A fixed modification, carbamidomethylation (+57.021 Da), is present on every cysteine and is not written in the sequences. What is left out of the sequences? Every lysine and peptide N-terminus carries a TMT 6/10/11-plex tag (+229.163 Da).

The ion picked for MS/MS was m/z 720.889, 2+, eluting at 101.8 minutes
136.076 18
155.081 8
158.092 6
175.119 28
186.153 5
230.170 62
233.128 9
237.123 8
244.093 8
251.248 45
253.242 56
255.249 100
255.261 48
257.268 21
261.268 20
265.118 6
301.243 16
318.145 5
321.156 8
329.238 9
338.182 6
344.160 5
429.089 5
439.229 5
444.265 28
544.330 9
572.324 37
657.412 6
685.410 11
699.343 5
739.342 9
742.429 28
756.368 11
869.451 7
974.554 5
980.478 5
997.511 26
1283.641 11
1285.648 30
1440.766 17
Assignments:
ion	m/z
y1 +R	175.119
y2 +Y	338.182
y3 +T	439.229
y5 +PY	699.343
y6 +G	756.368
y7 +I	869.451
y8 +Q	997.511
b1 +V	329.238
b2 +D	444.265
b3 +Q	572.324
b4 +I	685.410
b5 +G	742.429
y1-NH3	158.092
y2-NH3	321.156
y6-NH3	739.342
y8-NH3	980.478
a1	301.243
a3	544.330
a4	657.412
precursor	1440.766
internal-GPY	318.145
imm(Y)	136.076
intact tag	230.170
Proposed sequence: VDQIGPYTYR - 0.99
Monoisotopic mass: 1439.7612 Da
Matched intensity: 48%
Backbone bonds with an ion: 8 of 9
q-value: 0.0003
Precursor neutral mass: 1439.763 Da

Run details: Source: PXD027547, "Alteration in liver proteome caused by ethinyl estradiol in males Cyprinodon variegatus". Organism: Cyprinodon variegatus. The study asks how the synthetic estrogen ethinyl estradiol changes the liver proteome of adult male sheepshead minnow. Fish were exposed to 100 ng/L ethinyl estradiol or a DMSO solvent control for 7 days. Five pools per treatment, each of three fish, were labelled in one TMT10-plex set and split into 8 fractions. Sample conditions: run type: fraction series; material: liver; sex: male; TMT mix: 5 ethinyl estradiol 100 ng/L pools and 5 solvent control (DMSO) pools; time: 7 days exposure. Protein cleavage by trypsin. Measurements were performed with LTQ Orbitrap Elite as the instrument.